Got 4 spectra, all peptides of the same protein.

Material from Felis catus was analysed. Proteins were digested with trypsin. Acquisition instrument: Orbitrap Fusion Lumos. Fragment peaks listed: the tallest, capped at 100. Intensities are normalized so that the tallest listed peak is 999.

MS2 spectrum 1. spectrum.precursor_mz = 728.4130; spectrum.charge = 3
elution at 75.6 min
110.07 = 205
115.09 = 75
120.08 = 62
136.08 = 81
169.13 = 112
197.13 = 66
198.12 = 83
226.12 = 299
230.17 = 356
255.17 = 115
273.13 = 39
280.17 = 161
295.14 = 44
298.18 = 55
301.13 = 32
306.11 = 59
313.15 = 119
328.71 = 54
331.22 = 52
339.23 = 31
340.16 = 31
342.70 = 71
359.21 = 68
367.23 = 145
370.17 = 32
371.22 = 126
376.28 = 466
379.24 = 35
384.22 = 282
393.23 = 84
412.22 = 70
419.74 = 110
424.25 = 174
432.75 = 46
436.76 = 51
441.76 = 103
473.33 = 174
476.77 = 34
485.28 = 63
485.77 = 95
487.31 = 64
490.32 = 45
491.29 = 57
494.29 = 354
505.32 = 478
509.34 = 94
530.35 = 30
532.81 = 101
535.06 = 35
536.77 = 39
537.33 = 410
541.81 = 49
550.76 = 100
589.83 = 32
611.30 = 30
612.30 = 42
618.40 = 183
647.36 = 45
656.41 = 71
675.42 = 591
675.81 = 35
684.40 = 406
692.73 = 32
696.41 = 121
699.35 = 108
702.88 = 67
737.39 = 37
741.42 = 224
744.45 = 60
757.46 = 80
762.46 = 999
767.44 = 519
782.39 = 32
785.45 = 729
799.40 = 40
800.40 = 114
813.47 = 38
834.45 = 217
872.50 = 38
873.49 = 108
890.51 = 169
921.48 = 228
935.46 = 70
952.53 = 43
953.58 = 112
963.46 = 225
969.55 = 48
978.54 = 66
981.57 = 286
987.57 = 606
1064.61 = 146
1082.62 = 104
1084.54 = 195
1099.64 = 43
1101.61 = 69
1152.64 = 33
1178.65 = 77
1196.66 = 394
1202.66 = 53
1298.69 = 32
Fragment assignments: 110.07 -> H immonium, 120.08 -> F immonium, 169.13 -> int PV-CO, 197.13 -> int PV, 198.12 -> int PQ-CO, 226.12 -> int PQ, 230.17 -> whole tag, 280.17 -> int TPV-H2O, 295.14 -> int TNP-H2O, 298.18 -> int TPV, 313.15 -> int TNP, 339.23 -> a1+, 340.16 -> int NPQ, 342.70 -> b4++, 367.23 -> b1+, 370.17 -> int PQSG, 376.28 -> y1+, 384.22 -> b5-H2O++, 393.23 -> b5++, 412.22 -> int PVTN, 424.25 -> b2+, 432.75 -> b6-H2O++, 436.76 -> y6-H2O++, 441.76 -> b6++, 485.28 -> y7-H2O++, 485.77 -> y7-NH3++, 487.31 -> y2-H2O+, 491.29 -> b7++, 494.29 -> y7++, 505.32 -> y2+, 509.34 -> a3+, 532.81 -> b8-H2O++, 537.33 -> b3+, 541.81 -> b8++, 589.83 -> b9-H2O++, 612.30 -> int PQSGLE, 618.40 -> y3+, 647.36 -> b10++, 656.41 -> a4+, 675.42 -> y4+, 684.40 -> b4+, 702.88 -> b11-NH3++, 744.45 -> y5-H2O+, 757.46 -> a5+, 762.46 -> y5+, 767.44 -> b5-H2O+, 785.45 -> b5+, 872.50 -> y6-H2O+, 873.49 -> y6-NH3+, 890.51 -> y6+, 953.58 -> a7+, 969.55 -> y7-H2O+, 981.57 -> b7+, 987.57 -> y7+, 1064.61 -> b8-H2O+, 1082.62 -> b8+, 1101.61 -> y8+, 1178.65 -> b9-H2O+, 1196.66 -> b9+, 1202.66 -> y9+
Best match: [+229.1629]-HGIFTPVTNPQSGLEK[+229.1629]
P(correct): 99%
Other candidates: n/a

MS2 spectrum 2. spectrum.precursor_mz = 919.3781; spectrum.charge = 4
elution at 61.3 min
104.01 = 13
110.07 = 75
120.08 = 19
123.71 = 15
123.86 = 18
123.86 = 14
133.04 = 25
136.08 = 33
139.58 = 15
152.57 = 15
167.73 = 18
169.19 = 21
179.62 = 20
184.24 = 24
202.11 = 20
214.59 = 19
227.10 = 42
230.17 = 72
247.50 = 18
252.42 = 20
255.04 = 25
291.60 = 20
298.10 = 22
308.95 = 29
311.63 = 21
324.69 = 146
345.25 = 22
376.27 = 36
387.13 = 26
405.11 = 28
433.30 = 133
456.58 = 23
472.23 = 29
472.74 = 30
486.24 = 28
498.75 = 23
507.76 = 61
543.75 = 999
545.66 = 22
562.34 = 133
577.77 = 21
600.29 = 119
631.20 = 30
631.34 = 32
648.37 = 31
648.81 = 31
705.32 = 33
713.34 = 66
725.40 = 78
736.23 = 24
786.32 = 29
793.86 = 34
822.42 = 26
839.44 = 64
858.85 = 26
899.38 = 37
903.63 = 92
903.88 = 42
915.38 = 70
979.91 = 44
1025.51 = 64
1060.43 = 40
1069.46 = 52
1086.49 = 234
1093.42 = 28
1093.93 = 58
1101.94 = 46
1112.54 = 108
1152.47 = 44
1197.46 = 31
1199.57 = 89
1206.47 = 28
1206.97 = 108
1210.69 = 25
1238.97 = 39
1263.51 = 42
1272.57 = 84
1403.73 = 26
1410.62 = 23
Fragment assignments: 110.07 -> H immonium, 120.08 -> F immonium, 133.04 -> C(cam) immonium, 136.08 -> Y immonium, 227.10 -> int PE, 230.17 -> whole tag, 298.10 -> int HC[+57.0215], 324.69 -> b3++, 376.27 -> y1+, 387.13 -> int PEC[+57.0215], 405.11 -> int C[+57.0215]ED, 433.30 -> y2+, 486.24 -> b5++, 543.75 -> b6++, 562.34 -> y3+, 600.29 -> b7++, 631.20 -> int PEC[+57.0215]ED, 631.34 -> b3-NH3+, 648.37 -> b3+, 648.81 -> b8++, 705.32 -> y10++, 713.34 -> b9++, 725.40 -> y4+, 822.42 -> y5-NH3+, 839.44 -> y5+, 858.85 -> y12++, 915.38 -> b12++, 979.91 -> b13++, 1025.51 -> y7+, 1069.46 -> b6-NH3+, 1086.49 -> b6+, 1112.54 -> y8+, 1199.57 -> b7+, 1272.57 -> y9+
Best match: [+229.1629]-RFDYC[+57.0215]DIPEC[+57.0215]EDEC[+57.0215]M[+15.9949]HC[+57.0215]SGENYEGK[+229.1629]
P(correct): 99%
Other candidates: n/a

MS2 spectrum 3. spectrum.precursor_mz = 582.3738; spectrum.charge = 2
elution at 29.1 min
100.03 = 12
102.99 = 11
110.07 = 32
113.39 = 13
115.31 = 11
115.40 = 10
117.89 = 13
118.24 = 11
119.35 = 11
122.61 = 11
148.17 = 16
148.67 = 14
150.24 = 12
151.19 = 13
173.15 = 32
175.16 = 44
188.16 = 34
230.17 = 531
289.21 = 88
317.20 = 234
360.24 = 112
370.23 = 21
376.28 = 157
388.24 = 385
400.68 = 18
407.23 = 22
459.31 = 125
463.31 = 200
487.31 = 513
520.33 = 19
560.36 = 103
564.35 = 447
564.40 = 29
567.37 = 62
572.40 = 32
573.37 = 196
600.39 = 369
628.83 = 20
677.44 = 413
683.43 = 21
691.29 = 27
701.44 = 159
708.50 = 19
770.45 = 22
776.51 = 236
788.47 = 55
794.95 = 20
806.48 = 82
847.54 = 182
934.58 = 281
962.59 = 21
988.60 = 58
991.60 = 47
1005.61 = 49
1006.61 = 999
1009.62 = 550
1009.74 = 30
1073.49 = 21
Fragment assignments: 230.17 -> whole tag, 289.21 -> a1+, 317.20 -> b1+, 360.24 -> a2+, 370.23 -> b2-H2O+, 376.28 -> y1+, 388.24 -> b2+, 459.31 -> a3+, 463.31 -> y2+, 487.31 -> b3+, 564.35 -> y3+, 572.40 -> a4+, 573.37 -> parent-H2O++, 600.39 -> b4+, 677.44 -> y4+, 683.43 -> b5-H2O+, 701.44 -> b5+, 770.45 -> b6-H2O+, 776.51 -> y5+, 788.47 -> b6+, 847.54 -> y6+
Best match: [+229.1629]-SAVITSK[+229.1629]
P(correct): 99%
Other candidates: n/a

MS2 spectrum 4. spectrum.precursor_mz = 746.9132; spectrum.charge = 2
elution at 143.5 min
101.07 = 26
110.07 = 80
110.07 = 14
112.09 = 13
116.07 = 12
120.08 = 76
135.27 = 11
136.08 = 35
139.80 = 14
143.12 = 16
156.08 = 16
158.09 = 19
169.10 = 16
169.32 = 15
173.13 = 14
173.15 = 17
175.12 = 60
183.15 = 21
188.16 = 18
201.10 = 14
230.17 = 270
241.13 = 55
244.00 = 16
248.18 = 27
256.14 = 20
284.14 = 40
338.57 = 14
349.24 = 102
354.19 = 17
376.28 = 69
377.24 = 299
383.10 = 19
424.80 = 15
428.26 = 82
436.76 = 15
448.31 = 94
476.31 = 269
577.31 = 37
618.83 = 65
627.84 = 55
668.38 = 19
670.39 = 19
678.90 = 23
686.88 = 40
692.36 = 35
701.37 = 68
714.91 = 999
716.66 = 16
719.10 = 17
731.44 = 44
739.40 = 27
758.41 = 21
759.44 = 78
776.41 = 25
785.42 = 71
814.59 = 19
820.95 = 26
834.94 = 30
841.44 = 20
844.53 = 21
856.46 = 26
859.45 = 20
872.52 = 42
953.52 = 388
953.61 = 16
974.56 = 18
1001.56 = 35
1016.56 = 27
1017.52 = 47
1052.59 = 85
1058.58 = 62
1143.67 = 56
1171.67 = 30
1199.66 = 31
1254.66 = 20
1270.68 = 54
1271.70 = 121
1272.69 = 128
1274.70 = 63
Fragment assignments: 112.09 -> R-NH3 immonium, 120.08 -> F immonium, 158.09 -> y1-NH3+, 175.12 -> y1+, 230.17 -> whole tag, 349.24 -> a1+, 377.24 -> b1+, 428.26 -> y4-CH4SO+, 448.31 -> a2+, 476.31 -> b2+, 670.39 -> y6-CH4SO+, 714.91 -> parent-CH4SO++, 731.44 -> a4+, 759.44 -> b4+, 844.53 -> a5+, 856.46 -> y7-CH4SO+, 872.52 -> b5+, 953.52 -> y8-CH4SO+, 1001.56 -> b6+, 1017.52 -> y8+, 1052.59 -> y9-CH4SO+, 1058.58 -> b7+, 1143.67 -> a8+, 1171.67 -> b8+
Best match: [+229.1629]-FVPWIEGIM[+15.9949]R
P(correct): 99%
Other candidates: n/a

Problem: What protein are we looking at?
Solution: Plasminogen (PLG, A0ABI7ZLQ3).

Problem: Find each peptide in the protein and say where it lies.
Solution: RFDYCDIPECEDECMHCSGENYEGK (172-196), HGIFTPVTNPQSGLEK (515-530), SAVITSK (676-682), FVPWIEGIMR (801-810).

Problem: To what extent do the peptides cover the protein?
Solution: That is 58 of 812 residues, so 7%.